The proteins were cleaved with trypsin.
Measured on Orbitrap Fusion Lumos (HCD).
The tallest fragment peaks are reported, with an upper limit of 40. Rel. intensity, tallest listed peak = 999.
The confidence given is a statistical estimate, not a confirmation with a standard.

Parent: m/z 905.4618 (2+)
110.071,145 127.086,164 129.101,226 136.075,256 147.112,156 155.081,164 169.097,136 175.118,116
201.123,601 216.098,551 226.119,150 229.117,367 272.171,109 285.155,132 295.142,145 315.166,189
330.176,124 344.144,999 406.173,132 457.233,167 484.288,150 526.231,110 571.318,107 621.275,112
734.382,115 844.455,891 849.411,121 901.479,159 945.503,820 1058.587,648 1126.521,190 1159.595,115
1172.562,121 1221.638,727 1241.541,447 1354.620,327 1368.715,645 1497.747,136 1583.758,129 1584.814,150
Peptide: GPASQFYITPSTSLSPR at M+1
Match confidence: fair, 75%
Alternatives: GPASQ(deam)FYITPSTSLSPR (speculative, 15%)
Annotated peaks (first sequence): 127.086 -> a2 | 136.075 -> imm. Y | 155.081 -> b2 | 169.097 -> PA internal | 175.118 -> y1 | 201.123 -> SL internal | 216.098 -> SQ internal | 226.119 -> b3 | 272.171 -> y2 | 295.142 -> b4-H2O | 526.231 -> SQFY internal | 844.455 -> y8 | 945.503 -> y9 | 1058.587 -> y10 | 1221.638 -> y11 | 1368.715 -> y12